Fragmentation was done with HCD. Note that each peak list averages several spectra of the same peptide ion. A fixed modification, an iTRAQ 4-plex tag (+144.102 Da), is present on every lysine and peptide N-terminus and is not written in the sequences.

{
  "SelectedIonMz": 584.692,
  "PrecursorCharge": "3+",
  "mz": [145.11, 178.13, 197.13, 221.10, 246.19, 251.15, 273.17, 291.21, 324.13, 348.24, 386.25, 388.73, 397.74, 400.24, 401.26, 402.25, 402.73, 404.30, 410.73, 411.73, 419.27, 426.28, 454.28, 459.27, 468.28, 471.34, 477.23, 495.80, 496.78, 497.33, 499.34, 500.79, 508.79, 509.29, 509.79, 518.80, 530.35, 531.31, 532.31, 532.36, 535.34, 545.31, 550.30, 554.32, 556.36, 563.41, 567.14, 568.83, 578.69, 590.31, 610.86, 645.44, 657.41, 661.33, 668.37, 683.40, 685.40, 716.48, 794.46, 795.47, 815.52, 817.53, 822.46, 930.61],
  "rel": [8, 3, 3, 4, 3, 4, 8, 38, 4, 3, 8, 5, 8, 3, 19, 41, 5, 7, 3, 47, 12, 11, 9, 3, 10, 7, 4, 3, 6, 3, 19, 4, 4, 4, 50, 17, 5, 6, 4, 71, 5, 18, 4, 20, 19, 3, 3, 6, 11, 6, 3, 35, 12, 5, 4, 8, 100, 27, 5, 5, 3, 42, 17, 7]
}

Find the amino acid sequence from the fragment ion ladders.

Precursor m/z 584.692, charge 3+, neutral mass 1751.054 Da.

The y-ion series, read from the C-terminus, with a start of 19.018 (water plus a proton):
y1 291.21: +272.19 = K(+144.10)
y2 419.27: +128.06 = Q
y3 532.36: +113.09 = L/I
y4 645.44: +113.08 = L/I
y5 716.48: +71.04 = A
y6 817.53: +101.05 = T
y7 930.61: +113.08 = L/I
The whole peptide (MH+) lies 821.45 above the last y ion, matching residues not identified by this step

b ladder, read from the N-terminal end, beginning with a proton (1.007):
b1 273.17: +272.16 = Q with the terminal +144.10
b2 386.25: +113.08 = L/I
b3 499.34: +113.09 = L/I
b4 556.36: +57.02 = G
b5 685.40: +129.04 = E
b6 822.46: +137.06 = H

The matched peptide reads QLLGEHLTAILQK and has a calculated mass of 1751.055 Da. The ladders do not distinguish L from I.

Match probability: 99%
Fragment ions: 291.21 y1 +K | 419.27 y2 +Q | 532.36 y3 +L | 645.44 y4 +I | 716.48 y5 +A | 817.53 y6 +T | 930.61 y7 +L | 273.17 b1 +Q | 386.25 b2 +L | 499.34 b3 +L | 556.36 b4 +G | 685.40 b5 +E | 822.46 b6 +H | 411.73 b6++ | 468.28 b7++ +L | 518.80 b8++ +T | 554.32 b9++ +A | 610.86 b10++ +I | 401.26 y2-H2O | 402.25 y2-NH3 | 668.37 b5-NH3 | 402.73 b6-H2O++ | 459.27 b7-H2O++ | 509.79 b8-H2O++ | 545.31 b9-H2O++ | 471.34 a3 | 657.41 a5 | 794.46 a6 | 578.69 parent-H2O+++ | 251.15 HL internal | 324.13 GEH internal | 145.11 cleaved tag | 795.47 a6 iso1